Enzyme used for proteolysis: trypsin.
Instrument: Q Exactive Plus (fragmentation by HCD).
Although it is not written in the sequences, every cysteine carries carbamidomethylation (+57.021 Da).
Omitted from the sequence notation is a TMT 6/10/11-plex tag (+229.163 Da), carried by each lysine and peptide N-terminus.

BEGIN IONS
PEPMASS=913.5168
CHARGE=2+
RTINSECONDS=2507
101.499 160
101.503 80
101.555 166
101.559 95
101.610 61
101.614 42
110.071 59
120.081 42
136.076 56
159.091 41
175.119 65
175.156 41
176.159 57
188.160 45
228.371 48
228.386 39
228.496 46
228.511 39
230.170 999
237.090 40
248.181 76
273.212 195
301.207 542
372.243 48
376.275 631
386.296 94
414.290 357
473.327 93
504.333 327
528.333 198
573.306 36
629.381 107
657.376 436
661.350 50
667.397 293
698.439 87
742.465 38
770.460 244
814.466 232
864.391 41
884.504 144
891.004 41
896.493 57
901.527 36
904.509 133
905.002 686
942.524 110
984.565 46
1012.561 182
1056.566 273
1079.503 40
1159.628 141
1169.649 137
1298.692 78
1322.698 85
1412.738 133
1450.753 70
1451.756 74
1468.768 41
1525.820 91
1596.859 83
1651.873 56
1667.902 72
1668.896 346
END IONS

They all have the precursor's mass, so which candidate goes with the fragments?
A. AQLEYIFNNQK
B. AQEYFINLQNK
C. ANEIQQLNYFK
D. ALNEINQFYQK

D fits best. Counting the matched b and y ions gives 6 for A, 4 for B, 6 for C and 20 for D.

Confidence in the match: secure, 99%
Ions assigned:
- 230.170: intact tag
- 905.002: parent-NH3^2
- 376.275: y(1)
- 301.207: b(1)
- 657.376: b(4)
- 414.290: b(2)
- 504.333: y(2)
- 667.397: y(3)
- 1056.566: y(6)
- 770.460: b(5)
- 814.466: y(4)
- 528.333: b(3)
- 273.212: a(1)
- 1012.561: b(7)
- 884.504: b(6)
- 1159.628: b(8)
- 1169.649: y(7)
- 1412.738: y(9)
- 904.509: parent-H2O^2
- 942.524: y(5)
- 629.381: a(4)
- 386.296: a(2)
- 1525.820: y(10)
- 1322.698: b(9)
- 1298.692: y(8)
- 1451.756: b(10)+i
- 1450.753: b(10)
- 136.076: Y immonium
- 984.565: a(7)
- 120.081: F immonium
- 742.465: a(5)